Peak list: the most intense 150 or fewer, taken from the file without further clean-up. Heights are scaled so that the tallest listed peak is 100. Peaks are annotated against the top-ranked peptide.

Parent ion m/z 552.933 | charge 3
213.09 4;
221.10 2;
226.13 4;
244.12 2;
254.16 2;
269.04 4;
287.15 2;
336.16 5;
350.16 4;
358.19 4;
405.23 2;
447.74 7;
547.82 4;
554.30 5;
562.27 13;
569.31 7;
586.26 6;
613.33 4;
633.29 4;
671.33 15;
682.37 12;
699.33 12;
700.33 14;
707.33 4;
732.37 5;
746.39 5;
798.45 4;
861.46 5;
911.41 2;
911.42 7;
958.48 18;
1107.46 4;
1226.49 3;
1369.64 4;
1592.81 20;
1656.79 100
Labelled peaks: 633.29 y5, 746.39 y6 +L, 958.48 y8 +PD, 562.27 b4, 699.33 b5 +H, 911.41 b7 +PD, 586.26 b9 2+ +LM(ox), 707.33 b11 2+ +QN, 569.31 y5-CH4SO, 287.15 b2-NH3, 405.23 a3, 671.33 a5, 1656.79 precursor
Potential peptides:
- FREEHPDLM(ox)QNPK (prob. 0.90)
Modified residues: oxidation on M9; Elemental formula: C71H109N21O23S; Calculated monoisotopic mass: 1655.7726 Da; Matched intensity: 60%; Observed mass: 1655.777 Da; Residues whose order the peaks leave open: F1-E4, P6-D7, Q10-N11, P12-K13

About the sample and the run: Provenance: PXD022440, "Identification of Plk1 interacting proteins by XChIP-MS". Source species: Xenopus laevis. Digestion protease: trypsin. Instrument = TripleTOF 4600.